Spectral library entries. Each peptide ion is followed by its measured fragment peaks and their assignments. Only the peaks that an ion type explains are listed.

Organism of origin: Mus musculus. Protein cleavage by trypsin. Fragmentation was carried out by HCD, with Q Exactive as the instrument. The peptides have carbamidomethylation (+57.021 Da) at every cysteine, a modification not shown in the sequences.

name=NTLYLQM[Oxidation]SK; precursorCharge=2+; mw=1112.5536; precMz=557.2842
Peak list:
(86.097;100.00) = imm. L/I
(84.081;75.15) = imm. K-NH3
(136.075;71.97) = imm. Y
(129.102;71.63) = y1-H2O
(147.112;39.75) = y1
(84.045;36.01) = imm. Q-NH3
(188.102;31.93) = a2
(216.097;25.68) = b2
(721.387;24.85) = y6-CH4SO
(130.086;22.09) = y1-NH3
(785.385;21.20) = y6
(198.087;20.03) = b2-H2O
(101.071;16.99) = imm. Q
(622.321;16.67) = y5
(509.238;13.90) = y4
(87.055;12.50) = a1
(199.070;11.26) = b2-NH3
(234.145;10.26) = y2
(834.470;10.10) = y7-CH4SO
(381.179;10.01) = y3
(898.468;9.82) = y7
(311.171;9.52) = b3-H2O
(317.181;8.69) = y3-CH4SO
(492.209;7.44) = y4-NH3
(329.182;7.02) = b3
Posterior probability: 99%

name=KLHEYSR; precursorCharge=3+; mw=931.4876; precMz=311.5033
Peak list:
(84.081;100.00) = imm. K-NH3
(110.071;43.60) = imm. H
(346.161;42.41) = y5 2+
(554.257;29.52) = y4
(262.151;24.41) = y2
(425.214;21.72) = y3
(102.055;21.12) = imm. E
(136.075;17.86) = imm. Y
(175.119;14.69) = y1
(251.150;14.07) = int(LH)
(84.045;11.76) = imm. E-H2O
(402.703;9.74) = y6 2+
(223.155;9.28) = int(LH-CO)
(86.097;8.85) = imm. L/I
(181.612;6.44) = b3-NH3 2+
(245.124;6.03) = y2-NH3
(362.218;5.44) = b3-NH3
(305.827;5.38) = p-NH3 3+
(536.246;5.20) = y4-H2O
(691.314;4.13) = y5
(158.092;3.79) = y1-NH3
(393.697;3.61) = y6-H2O 2+
(112.087;3.33) = imm. R-NH3
(380.193;3.30) = int(LHE)
(408.186;3.21) = y3-NH3
(267.108;3.10) = int(HE)
(246.134;2.49) = b4-NH3 2+
(379.244;2.29) = b3
Posterior probability: 99%